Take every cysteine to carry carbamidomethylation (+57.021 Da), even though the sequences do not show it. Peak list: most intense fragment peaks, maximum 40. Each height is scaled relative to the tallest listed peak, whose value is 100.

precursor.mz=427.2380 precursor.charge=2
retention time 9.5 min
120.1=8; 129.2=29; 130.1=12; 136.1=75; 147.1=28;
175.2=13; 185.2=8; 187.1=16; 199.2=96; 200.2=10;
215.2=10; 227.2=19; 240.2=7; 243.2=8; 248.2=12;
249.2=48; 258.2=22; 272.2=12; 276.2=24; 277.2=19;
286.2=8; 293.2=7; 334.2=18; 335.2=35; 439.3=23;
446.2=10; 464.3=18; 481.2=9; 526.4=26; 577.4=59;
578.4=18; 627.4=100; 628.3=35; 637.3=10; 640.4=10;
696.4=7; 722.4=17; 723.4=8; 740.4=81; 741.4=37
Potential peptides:
1) LLTSYEK, 0.99
PTMs: none
Protein's organism: Nitrosopumilus maritimus
Precursor neutral mass: 852.461 Da
Explained peaks: y(1)-18 = 129.2, imm Y = 136.1, y(1) = 147.1, a(2) = 199.2, b(2) = 227.2, y(2)-18 = 258.2, y(2) = 276.2, y(3) = 439.3, y(4) = 526.4, y(5) = 627.4, y(5) M+1 = 628.3, y(6)-18 = 722.4, y(6) = 740.4, y(6) M+1 = 741.4

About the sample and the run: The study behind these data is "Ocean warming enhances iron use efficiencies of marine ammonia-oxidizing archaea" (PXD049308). Sample species: Nitrosopumilus maritimus SCM1. Experimental condition: strain: SCM1; material: whole cells; medium: trace metal clean medium with 1 mM ammonia. The enzyme used for digestion was trypsin. Spectrometer: Orbitrap Fusion. MS2 resolution: low (0.5 m/z tolerance).